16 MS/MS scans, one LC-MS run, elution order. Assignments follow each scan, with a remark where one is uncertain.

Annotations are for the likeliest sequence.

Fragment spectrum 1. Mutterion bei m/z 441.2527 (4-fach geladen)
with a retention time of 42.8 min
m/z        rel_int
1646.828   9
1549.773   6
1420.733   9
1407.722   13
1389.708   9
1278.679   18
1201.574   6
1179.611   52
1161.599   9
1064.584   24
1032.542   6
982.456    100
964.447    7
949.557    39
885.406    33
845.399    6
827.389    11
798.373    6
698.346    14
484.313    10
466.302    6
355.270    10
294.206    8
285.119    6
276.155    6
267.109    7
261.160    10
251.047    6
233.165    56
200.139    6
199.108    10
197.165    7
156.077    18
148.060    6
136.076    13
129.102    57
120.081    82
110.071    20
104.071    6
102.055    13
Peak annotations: 102.06 Imm-E, 120.08 Imm-F, 355.27 b3+, 466.30 b4-H2O+, 484.31 b4+, 949.56 y7+, 1064.58 y8+, 1161.60 y9-H2O+, 1179.61 y9+, 1278.68 y10+, 1389.71 y11-H2O+, 1407.72 y11+
Peptide call: KLIEVDDERKLRTF
Assignment confidence: 0.90
Other candidates: none in contention
Calculated monoisotopic mass: 1760.9785 Da
Mass error: +1.8 ppm
Share of listed intensity explained: 38%

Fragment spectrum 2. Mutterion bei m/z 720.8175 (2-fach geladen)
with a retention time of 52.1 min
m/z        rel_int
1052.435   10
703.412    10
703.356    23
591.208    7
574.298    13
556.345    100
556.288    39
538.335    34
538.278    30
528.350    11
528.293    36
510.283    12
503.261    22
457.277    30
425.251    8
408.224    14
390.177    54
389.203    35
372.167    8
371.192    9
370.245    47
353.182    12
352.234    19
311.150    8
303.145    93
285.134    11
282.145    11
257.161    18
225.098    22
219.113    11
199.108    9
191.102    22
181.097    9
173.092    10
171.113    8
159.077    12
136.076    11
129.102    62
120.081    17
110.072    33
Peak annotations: 120.08 Imm-F, 159.08 b2+, 173.09 y2-H2O+, 191.10 y2+, 371.19 y4-H2O+, 389.20 y4+, 1052.44 b10+
Peptide call: SAVGFNEM[+15.9949]EAPTTA
Assignment confidence: 0.60
Other candidates: none in contention

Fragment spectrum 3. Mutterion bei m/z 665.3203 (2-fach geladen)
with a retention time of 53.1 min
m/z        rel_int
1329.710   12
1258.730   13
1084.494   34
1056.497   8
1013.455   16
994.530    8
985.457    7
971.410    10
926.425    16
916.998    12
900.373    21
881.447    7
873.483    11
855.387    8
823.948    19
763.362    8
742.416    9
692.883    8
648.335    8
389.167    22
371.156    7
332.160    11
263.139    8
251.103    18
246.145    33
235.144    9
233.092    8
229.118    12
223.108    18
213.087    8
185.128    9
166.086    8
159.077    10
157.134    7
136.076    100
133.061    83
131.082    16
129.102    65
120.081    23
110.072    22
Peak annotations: 131.08 a2+, 133.06 y1+, 136.08 Imm-Y, 157.13 internal IA-CO, 159.08 b2+, 185.13 internal IA, 229.12 y2-NH3+, 246.15 y2+, 900.37 b8+, 985.46 a9+, 1013.46 b9+, 1056.50 a10+, 1084.49 b10+
Peptide call: SAYDGKDYIALN
Assignment confidence: 0.90
Other candidates: none in contention
Calculated monoisotopic mass: 1328.6248 Da
Mass error: +0.9 ppm
Share of listed intensity explained: 49%

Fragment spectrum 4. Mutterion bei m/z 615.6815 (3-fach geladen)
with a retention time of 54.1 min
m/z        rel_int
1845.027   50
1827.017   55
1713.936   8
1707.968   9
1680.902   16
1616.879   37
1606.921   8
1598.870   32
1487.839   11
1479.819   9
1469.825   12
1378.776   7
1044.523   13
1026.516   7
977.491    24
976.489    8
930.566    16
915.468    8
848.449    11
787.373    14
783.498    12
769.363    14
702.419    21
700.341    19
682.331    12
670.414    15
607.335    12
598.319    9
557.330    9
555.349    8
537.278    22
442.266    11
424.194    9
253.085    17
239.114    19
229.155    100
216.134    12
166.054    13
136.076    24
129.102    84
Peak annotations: 136.08 Imm-Y, 216.13 internal SK, 229.16 y2+, 239.11 b2+, 424.19 b4+, 442.27 internal LKAE, 537.28 b5+, 557.33 y5+, 670.41 y6+, 682.33 b6-H2O+, 700.34 b6+, 702.42 y12-H2O++, 769.36 b7-H2O+, 783.50 y7+, 787.37 b7+, 915.47 b8+, 930.57 y8+, 1044.52 b9-H2O+, 1469.83 b13-H2O+, 1487.84 b13+, 1598.87 b14-H2O+, 1606.92 y14+, 1616.88 b14+, 1707.97 y15+, 1713.94 b15+, 1845.03 precursor+
Peptide call: HTGQLYSKFLLKAEPL
Assignment confidence: 0.99
Other candidates: none in contention
Calculated monoisotopic mass: 1844.0196 Da
Mass error: +1.7 ppm
Share of listed intensity explained: 65%

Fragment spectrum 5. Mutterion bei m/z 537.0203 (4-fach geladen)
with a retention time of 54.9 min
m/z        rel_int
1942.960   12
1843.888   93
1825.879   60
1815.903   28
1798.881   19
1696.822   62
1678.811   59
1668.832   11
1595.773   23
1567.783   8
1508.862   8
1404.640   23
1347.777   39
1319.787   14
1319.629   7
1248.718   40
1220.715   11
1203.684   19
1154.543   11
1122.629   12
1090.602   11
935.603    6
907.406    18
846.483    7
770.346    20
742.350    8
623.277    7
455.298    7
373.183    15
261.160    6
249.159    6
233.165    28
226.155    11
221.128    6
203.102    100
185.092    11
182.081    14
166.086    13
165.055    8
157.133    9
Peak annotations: 185.09 y2-H2O+, 203.10 y2+, 373.18 b3+, 623.28 b5+, 742.35 a6+, 770.35 b6+, 907.41 b7+, 1319.63 b10+, 1567.78 a12+, 1595.77 b12+, 1668.83 a13+, 1678.81 b13-H2O+, 1696.82 b13+, 1815.90 a14+, 1825.88 b14-H2O+, 1843.89 b14+, 1942.96 b15+
Peptide call: RTDYSFHKFHYLTFVPS
Assignment confidence: 0.99
Other candidates: none in contention
Calculated monoisotopic mass: 2144.0480 Da
Mass error: +1.9 ppm
Share of listed intensity explained: 62%

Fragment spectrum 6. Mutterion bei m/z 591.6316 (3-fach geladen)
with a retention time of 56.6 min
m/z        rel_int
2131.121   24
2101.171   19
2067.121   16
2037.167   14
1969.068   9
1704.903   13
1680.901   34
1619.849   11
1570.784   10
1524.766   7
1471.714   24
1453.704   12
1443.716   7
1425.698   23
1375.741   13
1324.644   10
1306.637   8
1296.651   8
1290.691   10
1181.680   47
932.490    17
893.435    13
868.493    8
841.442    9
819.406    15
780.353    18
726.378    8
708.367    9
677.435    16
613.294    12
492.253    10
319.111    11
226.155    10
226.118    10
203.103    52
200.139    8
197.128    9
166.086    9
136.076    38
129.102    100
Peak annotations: 136.08 Imm-Y, 203.10 y2+, 1296.65 a10+, 1306.64 b10-H2O+, 1324.64 b10+, 1443.72 a11+, 1453.70 b11-H2O+, 1471.71 b11+, 1570.78 b12+
Peptide call: YSFHKFHYLTFVPS
Assignment confidence: 0.90
Other candidates: none in contention
Calculated monoisotopic mass: 1771.8722 Da
Mass error: +0.4 ppm
Share of listed intensity explained: 24%

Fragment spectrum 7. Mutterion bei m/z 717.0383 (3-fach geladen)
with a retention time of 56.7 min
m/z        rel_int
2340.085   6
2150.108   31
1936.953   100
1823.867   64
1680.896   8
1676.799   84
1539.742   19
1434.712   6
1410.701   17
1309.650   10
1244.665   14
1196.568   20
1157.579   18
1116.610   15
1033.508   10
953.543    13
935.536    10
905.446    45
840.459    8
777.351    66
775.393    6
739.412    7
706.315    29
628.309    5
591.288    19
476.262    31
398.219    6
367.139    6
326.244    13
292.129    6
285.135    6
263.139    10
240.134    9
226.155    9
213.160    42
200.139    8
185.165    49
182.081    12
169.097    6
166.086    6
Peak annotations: 166.09 y1+, 185.17 a2+, 200.14 internal KA, 213.16 b2+, 263.14 y2+, 285.14 internal FH, 292.13 internal YQ, 326.24 b3+, 398.22 internal LFH, 476.26 y4+, 591.29 y5+, 706.32 y6+, 739.41 b6+, 777.35 y7+, 840.46 b7+, 905.45 y8+, 935.54 b8-H2O+, 953.54 b8+, 1033.51 y9+, 1116.61 b9+, 1196.57 y10+, 1244.67 b10+, 1309.65 y11+, 1410.70 y12+, 1539.74 y13+, 1676.80 y14+, 1823.87 y15+, 1936.95 y16+
Peptide call: VILFHETLYQKADDGRPF
Assignment confidence: 0.99
Other candidates: none in contention
Calculated monoisotopic mass: 2148.1004 Da
Mass error: -3.4 ppm
Share of listed intensity explained: 86%

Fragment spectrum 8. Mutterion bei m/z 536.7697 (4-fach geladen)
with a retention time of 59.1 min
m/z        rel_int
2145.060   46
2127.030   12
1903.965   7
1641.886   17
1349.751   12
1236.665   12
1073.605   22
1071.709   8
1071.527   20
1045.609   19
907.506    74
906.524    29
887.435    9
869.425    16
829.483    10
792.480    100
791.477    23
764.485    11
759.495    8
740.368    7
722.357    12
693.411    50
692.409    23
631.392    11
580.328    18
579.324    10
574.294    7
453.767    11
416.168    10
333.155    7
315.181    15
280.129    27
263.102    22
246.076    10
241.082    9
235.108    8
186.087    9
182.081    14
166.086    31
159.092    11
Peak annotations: 159.09 Imm-W, 241.08 b2+, 574.29 y5+, 1641.89 y13+, 1903.97 y15+
Peptide call: [-17.0265]-QEDFWKVKEFLHNQGKQ
Assignment confidence: 0.60
Other candidates: none in contention

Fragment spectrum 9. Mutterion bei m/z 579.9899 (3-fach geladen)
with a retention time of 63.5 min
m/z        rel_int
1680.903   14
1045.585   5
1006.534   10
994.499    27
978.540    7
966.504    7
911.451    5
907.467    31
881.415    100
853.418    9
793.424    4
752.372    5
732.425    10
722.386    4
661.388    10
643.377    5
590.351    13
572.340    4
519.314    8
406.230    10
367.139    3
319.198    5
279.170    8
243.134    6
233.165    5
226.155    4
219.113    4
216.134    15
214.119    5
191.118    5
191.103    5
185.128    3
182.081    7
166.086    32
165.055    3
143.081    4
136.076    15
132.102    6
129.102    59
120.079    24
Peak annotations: 120.08 Imm-F, 191.10 y2+, 191.12 a2+, 214.12 internal GGV, 219.11 b2+, 319.20 y3+, 406.23 y4+, 519.31 y5+, 572.34 y6-H2O+, 590.35 y6+, 643.38 y7-H2O+, 661.39 y7+, 722.39 b6+, 732.43 y8+, 793.42 b7+, 907.47 b9+, 978.54 a10+, 1006.53 b10+
Peptide call: FAKDFLAGGVAAAISKTA
Assignment confidence: 0.99
Other candidates: none in contention
Calculated monoisotopic mass: 1736.9461 Da
Mass error: +1.0 ppm
Share of listed intensity explained: 33%

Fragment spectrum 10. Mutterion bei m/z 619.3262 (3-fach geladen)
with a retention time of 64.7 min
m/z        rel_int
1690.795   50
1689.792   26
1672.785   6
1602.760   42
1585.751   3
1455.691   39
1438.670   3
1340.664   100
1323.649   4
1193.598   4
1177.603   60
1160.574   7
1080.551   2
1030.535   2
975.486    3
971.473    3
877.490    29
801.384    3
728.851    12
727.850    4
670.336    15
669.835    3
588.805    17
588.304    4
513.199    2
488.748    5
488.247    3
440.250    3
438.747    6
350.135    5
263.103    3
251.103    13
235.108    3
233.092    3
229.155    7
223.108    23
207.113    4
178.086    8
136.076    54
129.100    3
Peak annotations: 136.08 Imm-Y, 229.16 y2+
Peptide call: DKYLYVDKNFINNPL
Assignment confidence: 0.40
Other candidates: EAARERLAELEGREQV - 0.10
The fragments do not clearly separate these candidates.

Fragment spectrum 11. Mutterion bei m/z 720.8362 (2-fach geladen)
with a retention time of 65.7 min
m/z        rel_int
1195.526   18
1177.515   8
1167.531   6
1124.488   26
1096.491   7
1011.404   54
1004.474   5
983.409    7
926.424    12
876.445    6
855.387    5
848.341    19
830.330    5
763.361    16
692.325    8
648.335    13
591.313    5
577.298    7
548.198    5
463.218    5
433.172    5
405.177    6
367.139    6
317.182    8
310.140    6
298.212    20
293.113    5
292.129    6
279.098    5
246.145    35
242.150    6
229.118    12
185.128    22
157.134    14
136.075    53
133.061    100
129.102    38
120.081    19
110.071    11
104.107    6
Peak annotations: 133.06 y1+, 136.08 Imm-Y, 157.13 internal IA-CO, 185.13 internal IA, 229.12 y2-NH3+, 246.15 y2+, 279.10 internal YD, 298.21 internal IAL, 317.18 y3+, 405.18 a4+, 433.17 b4+, 463.22 internal DYIA, 548.20 b5+, 830.33 b8-H2O+, 848.34 b8+, 876.45 y8-NH3+, 983.41 a9+, 1011.40 b9+, 1096.49 a10+, 1124.49 b10+, 1167.53 a11+, 1177.52 b11-H2O+, 1195.53 b11+
Peptide call: [-17.0265]-QSAYDGKDYIALN
Assignment confidence: 0.99
Other candidates: none in contention
Calculated monoisotopic mass: 1439.6569 Da
Mass error: +0.7 ppm
Share of listed intensity explained: 72%

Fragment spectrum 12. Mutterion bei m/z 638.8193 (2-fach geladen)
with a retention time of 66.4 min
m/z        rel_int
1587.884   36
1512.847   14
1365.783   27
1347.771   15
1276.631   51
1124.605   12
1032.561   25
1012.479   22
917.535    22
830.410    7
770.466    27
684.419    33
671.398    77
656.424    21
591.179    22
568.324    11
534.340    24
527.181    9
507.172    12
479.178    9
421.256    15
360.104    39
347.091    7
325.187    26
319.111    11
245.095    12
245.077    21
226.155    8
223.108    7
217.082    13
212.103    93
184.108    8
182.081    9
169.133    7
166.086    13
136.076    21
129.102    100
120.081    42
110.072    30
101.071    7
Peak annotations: 110.07 Imm-H, 120.08 Imm-F, 166.09 y1+, 217.08 a2+, 245.08 b2+, 360.10 b3+, 421.26 y3+, 479.18 a4+, 507.17 b4+, 534.34 y4+, 671.40 y5+, 770.47 y6+, 917.54 y7+, 1012.48 b8+, 1032.56 y8+, 1276.63 precursor+
Peptide call: DEDFVHLRVF
Assignment confidence: 0.99
Other candidates: none in contention
Calculated monoisotopic mass: 1275.6248 Da
Mass error: -0.6 ppm
Share of listed intensity explained: 46%

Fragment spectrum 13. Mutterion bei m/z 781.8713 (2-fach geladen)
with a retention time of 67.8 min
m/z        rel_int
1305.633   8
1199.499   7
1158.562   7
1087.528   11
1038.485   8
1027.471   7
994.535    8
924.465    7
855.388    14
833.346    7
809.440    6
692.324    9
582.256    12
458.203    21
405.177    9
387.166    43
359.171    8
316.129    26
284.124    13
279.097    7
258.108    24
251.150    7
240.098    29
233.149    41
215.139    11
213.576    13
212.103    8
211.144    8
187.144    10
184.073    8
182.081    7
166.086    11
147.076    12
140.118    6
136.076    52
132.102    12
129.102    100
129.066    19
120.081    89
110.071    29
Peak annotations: 120.08 Imm-F, 132.10 y1+, 136.08 Imm-Y, 215.14 y2-H2O+, 233.15 y2+, 240.10 b2-H2O+, 258.11 b2+, 279.10 internal YD, 387.17 b3-H2O+, 405.18 b3+, 458.20 b4-H2O+, 809.44 y7+, 924.47 y8+, 1087.53 y9+, 1158.56 y10+, 1199.50 b10-H2O+, 1305.63 y11+
Peptide call: EQFAYDGKDYLTL
Assignment confidence: 0.99
Other candidates: none in contention
Calculated monoisotopic mass: 1561.7300 Da
Mass error: -1.3 ppm
Share of listed intensity explained: 53%

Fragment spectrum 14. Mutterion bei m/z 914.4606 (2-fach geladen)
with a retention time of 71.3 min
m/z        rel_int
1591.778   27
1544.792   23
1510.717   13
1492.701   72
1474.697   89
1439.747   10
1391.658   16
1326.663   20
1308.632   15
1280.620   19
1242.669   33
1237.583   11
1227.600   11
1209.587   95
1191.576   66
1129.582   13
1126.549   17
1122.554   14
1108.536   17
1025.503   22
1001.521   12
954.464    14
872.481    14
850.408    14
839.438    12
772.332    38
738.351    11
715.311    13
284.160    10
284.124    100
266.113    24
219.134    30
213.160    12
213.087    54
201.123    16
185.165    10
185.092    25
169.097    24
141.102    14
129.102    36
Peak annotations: 141.10 internal PA-CO, 169.10 internal PA, 185.09 a2+, 185.17 internal VL-CO, 201.12 y2-H2O+, 213.09 b2+, 213.16 internal VL, 219.13 y2+, 266.11 b3-H2O+, 284.12 b3+, 1122.55 b11+, 1209.59 a12+, 1237.58 b12+, 1280.62 a13+, 1308.63 b13+, 1391.66 b14-H2O+, 1492.70 b15-H2O+, 1510.72 b15+, 1544.79 y15+, 1591.78 b16-H2O+
Peptide call: DPAPATTFAHLDATTVLS
Assignment confidence: 0.90
Other candidates: none in contention
Calculated monoisotopic mass: 1826.9050 Da
Mass error: +0.9 ppm
Share of listed intensity explained: 56%

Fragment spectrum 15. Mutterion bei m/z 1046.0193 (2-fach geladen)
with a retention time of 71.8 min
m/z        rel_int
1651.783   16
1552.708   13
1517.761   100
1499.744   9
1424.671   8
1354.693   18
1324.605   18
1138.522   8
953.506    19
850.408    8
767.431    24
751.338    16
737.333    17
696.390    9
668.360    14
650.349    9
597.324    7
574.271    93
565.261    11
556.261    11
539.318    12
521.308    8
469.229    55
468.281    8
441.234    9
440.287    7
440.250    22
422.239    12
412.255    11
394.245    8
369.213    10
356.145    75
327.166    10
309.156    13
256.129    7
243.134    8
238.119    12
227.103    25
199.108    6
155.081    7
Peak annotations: 155.08 internal PG, 199.11 internal PE-CO, 227.10 internal PE, 238.12 internal PGT-H2O, 243.13 internal EL, 256.13 internal PGT, 309.16 b4-H2O+, 327.17 b4+, 356.15 internal PEE, 369.21 internal PGTI, 412.26 a5+, 422.24 b5-H2O+, 440.25 b5+, 468.28 internal PGTIV, 469.23 internal PEEL, 521.31 b6-H2O+, 539.32 b6+, 556.26 y5-H2O+, 574.27 y5+, 597.32 internal PGTIVE, 650.35 b7-H2O+, 668.36 b7+, 737.33 y6+, 767.43 b8+, 953.51 b9+, 1138.52 y10+, 1324.61 y11+, 1354.69 b13+, 1499.74 b14-H2O+, 1517.76 b14+, 1552.71 y13+, 1651.78 y14+
Peptide call: APGTIVEVWKDSAYPEELS
Assignment confidence: 0.90
Other candidates: none in contention
Calculated monoisotopic mass: 2090.0208 Da
Mass error: +1.6 ppm
Share of listed intensity explained: 90%

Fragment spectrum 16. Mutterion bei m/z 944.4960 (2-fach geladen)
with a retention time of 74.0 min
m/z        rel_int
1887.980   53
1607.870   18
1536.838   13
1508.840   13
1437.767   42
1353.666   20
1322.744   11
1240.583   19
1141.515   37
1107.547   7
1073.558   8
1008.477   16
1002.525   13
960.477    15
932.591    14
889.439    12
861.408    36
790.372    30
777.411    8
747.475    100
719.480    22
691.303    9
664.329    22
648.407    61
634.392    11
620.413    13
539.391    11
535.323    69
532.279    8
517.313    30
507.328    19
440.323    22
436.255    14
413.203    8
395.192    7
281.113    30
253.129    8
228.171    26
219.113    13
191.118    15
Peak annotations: 191.12 internal AF-CO, 219.11 internal AF, 228.17 internal VK, 281.11 y2+, 436.26 b4+, 440.32 internal VKVL, 507.33 a5+, 517.31 b5-H2O+, 535.32 b5+, 620.41 a6+, 648.41 b6+, 719.48 a7+, 747.48 b7+, 932.59 b9+, 1141.52 y10+, 1240.58 y11+, 1322.74 b12+, 1353.67 y12+, 1437.77 b13+, 1508.84 a14+, 1536.84 b14+, 1607.87 b15+, 1887.98 precursor+
Peptide call: [-17.0265]-QPVKVLVGKNFEDVAFD
Assignment confidence: 0.99
Other candidates: none in contention
Calculated monoisotopic mass: 1886.9778 Da
Mass error: -0.2 ppm
Share of listed intensity explained: 74%

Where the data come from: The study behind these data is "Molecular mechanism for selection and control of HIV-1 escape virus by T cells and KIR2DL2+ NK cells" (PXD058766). Organisms in this study: Homo sapiens and Human immunodeficiency virus 1. HLA class I-peptide complexes immunoprecipitated with W6/32 from infected cells, acid-eluted, RP-HPLC pre-fractionated into odd/even pools; nanoLC C18 60 min gradient, Q Exactive HF-X DDA, HCD. Sample conditions: strain: CD4.221-C*12:02; material: B lymphoblastoid cells; treatment: HIV-1 NL4-3 PolV472A infection; genotype: virus Pol V472A mutant; time: 3 days post infection; extract: HLA class I peptides (W6/32 immunoprecipitation); fraction: even fraction pool. Protease digestion: not performed.